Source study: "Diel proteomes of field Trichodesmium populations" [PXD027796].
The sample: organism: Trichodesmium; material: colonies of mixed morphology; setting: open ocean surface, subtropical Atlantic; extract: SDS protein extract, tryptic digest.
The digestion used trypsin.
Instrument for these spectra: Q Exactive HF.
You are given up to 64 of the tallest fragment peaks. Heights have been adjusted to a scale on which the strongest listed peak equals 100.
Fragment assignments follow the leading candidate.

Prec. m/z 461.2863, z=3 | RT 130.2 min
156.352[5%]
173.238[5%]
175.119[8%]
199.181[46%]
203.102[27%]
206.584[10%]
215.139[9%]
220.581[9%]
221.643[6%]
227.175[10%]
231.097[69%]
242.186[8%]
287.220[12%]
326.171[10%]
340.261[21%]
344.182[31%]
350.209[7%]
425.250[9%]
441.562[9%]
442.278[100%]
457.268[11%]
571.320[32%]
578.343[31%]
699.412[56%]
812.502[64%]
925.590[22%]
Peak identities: {"y1": 175.119, "y4": 442.278, "y4++": 221.643, "y5": 571.320, "y6": 699.412, "y6++": 350.209, "y7": 812.502, "y8": 925.590, "y10++": 578.343, "b2": 227.175, "b4": 457.268, "y4-NH3": 425.250, "a2": 199.181, "TE-CO internal": 203.102, "LT internal": 215.139, "TE internal": 231.097, "LK internal": 242.186, "LTE-H2O internal": 326.171, "LTE internal": 344.182}
Possible peptides:
1. ILTEILKEPGIR, very high, 99%
Mods: none | Monoisotopic mass: 1380.8341 Da | Precursor error: +2.2 ppm | Share of listed intensity explained: 89% | Cleavages seen: 7 of 11 | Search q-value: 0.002 | Termini: one end was not made by the enzyme